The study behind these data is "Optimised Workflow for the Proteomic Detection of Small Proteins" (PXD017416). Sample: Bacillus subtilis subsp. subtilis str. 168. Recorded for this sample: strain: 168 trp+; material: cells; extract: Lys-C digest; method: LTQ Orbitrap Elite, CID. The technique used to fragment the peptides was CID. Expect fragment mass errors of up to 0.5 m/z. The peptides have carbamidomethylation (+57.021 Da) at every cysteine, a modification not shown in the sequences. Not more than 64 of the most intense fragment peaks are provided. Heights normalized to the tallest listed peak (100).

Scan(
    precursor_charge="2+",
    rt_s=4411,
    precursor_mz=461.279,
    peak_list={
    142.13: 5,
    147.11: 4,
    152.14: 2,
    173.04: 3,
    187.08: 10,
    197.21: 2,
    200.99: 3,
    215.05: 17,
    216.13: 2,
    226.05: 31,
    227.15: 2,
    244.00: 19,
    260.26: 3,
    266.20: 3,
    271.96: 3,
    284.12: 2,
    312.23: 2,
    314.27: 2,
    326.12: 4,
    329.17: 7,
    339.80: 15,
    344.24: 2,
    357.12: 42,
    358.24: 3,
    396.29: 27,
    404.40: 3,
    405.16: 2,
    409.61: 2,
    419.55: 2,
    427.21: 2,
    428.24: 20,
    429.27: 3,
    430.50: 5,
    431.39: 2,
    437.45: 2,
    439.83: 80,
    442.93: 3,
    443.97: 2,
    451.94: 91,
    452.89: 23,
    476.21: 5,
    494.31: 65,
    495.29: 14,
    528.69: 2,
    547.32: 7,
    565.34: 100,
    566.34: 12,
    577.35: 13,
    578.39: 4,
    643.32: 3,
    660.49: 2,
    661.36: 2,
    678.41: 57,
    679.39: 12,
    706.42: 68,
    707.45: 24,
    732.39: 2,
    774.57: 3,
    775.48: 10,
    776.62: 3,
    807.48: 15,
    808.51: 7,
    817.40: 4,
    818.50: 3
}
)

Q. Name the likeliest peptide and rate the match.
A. [Carbamyl]-SLLAPLHK, 85%

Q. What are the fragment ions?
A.
- 147.11: y1
- 226.05: b2-H2O
- 244.00: b2
- 266.20: y2-H2O
- 284.12: y2
- 329.17: a3
- 339.80: y6++
- 357.12: b3
- 358.24: b3 M+1
- 396.29: y7++
- 428.24: b4
- 429.27: b4 M+1
- 451.94: parent-H2O++
- 494.31: y4
- 495.29: y4 M+1
- 547.32: y5-H2O
- 565.34: y5
- 566.34: y5 M+1
- 678.41: y6
- 679.39: y6 M+1
- 774.57: y7-NH3
- 775.48: b7
- 776.62: b7 M+1

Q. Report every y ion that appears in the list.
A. y1, y2, y4, y5, y6 and y7.

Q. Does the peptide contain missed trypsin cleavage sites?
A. Zero.

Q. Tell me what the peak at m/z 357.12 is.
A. At m/z 357.12: b3, corresponding to the first 3 residues (SLL), charge 1+.

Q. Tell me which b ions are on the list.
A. b2, b3, b4 and b7.